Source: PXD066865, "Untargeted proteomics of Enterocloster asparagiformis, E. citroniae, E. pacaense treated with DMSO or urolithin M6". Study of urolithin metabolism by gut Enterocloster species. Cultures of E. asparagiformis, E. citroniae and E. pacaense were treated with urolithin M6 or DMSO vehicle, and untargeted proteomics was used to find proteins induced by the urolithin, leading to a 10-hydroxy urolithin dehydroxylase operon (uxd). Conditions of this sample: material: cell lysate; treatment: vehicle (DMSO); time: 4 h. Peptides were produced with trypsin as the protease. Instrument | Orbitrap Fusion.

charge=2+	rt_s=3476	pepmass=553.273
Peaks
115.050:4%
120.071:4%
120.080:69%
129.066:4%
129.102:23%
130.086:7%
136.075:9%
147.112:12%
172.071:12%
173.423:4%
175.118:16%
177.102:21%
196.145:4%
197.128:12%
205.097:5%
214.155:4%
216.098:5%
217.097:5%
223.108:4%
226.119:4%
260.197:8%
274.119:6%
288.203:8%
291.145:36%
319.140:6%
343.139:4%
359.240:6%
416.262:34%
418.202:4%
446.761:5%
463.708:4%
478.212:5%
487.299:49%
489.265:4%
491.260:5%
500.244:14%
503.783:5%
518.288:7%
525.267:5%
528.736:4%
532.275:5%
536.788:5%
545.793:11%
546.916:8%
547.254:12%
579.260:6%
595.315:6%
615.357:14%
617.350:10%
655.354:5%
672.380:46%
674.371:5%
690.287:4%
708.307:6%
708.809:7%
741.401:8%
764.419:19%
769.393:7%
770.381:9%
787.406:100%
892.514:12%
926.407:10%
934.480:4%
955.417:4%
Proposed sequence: GGGFS[Formyl]GQAGAIR
Posterior probability: 0.90
Competing matches: none in contention
Modifications: formylation on S5
Formula: C46H72N16O16
Matched intensity: 60%
Bond coverage: 10 of 11
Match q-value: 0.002
Source protein: Small ribosomal subunit protein uS9 (rpsI, C0CVE1)
Position in protein: 75-86
Protein's organism: [Clostridium] asparagiforme
Neutral mass: 1104.531 Da
Residues whose order the peaks leave open: none
Fragment assignments: [(175.118, "y(1) +R"), (288.203, "y(2) +I"), (359.240, "y(3) +A"), (416.262, "y(4) +G"), (487.299, "y(5) +A"), (615.357, "y(6) +Q"), (672.380, "y(7) +G"), (787.406, "y(8) +S[Formyl]"), (934.480, "y(9) +F"), (115.050, "b(2) +GG"), (172.071, "b(3) +G"), (319.140, "b(4) +F"), (690.287, "b(8)"), (655.354, "y(7)-NH3"), (769.393, "y(8)-H2O"), (770.381, "y(8)-NH3"), (291.145, "a(4)"), (129.066, "internal-AG"), (177.102, "internal-GF-CO"), (205.097, "internal-GF"), (120.080, "imm. F")]